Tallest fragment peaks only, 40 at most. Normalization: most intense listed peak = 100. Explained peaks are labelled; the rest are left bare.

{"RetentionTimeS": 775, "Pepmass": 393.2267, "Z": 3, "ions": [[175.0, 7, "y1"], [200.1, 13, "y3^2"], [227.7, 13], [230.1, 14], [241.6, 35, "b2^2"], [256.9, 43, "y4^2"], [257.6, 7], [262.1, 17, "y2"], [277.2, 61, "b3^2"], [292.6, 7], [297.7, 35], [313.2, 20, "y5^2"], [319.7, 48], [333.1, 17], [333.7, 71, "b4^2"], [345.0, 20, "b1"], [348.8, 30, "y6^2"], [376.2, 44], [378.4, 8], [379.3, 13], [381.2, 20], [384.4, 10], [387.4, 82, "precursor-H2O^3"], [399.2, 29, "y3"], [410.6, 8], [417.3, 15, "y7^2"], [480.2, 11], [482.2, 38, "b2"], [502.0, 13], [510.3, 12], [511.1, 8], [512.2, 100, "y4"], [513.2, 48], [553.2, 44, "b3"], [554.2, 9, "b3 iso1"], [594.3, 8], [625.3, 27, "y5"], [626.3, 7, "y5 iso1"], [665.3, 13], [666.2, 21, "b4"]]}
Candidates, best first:
- [TMT6plex]-DHAILHSR 0.99
Chemical formula: C48[13C]4H85N16[15N]O14 | Theoretical neutral mass: 1176.6566 Da | Precursor mass error: +1.4 ppm | Intensity explained: 66% | Cleavages seen: 7 of 7

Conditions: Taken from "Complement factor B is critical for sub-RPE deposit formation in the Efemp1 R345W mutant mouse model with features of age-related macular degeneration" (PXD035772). Sampled organism(s): Mus musculus. Peptides were generated by digestion with trypsin. Instrument and fragmentation method: Orbitrap Fusion Lumos, CID. Fragment m/z values are accurate only to about 0.5.